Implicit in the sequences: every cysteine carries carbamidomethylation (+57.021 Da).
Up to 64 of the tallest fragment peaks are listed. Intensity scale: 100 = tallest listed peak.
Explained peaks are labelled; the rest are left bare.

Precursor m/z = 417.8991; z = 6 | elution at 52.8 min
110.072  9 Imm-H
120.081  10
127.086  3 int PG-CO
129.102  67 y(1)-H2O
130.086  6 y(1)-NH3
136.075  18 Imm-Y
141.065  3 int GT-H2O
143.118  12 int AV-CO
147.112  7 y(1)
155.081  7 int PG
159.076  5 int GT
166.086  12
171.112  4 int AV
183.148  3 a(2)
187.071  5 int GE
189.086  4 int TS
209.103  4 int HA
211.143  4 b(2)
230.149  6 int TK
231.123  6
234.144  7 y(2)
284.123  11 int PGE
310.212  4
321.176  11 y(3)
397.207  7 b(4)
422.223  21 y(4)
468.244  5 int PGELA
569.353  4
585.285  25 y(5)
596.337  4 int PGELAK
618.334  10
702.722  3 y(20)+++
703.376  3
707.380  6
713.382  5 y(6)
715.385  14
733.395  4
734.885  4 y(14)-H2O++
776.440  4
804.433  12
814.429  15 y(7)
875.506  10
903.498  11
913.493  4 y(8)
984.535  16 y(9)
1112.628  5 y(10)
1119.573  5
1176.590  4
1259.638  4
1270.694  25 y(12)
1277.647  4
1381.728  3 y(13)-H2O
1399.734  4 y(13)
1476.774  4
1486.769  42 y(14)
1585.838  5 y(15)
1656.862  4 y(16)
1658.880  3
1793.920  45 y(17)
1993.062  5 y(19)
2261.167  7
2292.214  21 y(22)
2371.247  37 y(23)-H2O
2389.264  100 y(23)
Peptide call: LPGELAKHAVSEGTKAVTKYTSSK (near certain, 99%)
PTMs: none | Molecular formula: C110H184N30O36 | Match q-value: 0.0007 | Neutral mass: 2501.351 Da | Residues the ladder does not order: G3-E4, A6-K7, G13-T14

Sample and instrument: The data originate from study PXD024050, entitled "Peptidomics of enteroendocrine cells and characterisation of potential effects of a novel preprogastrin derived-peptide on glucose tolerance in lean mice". The sample analysed here came from Mus musculus. Take into account that no protease digestion was applied to these peptides. Spectra from Q Exactive.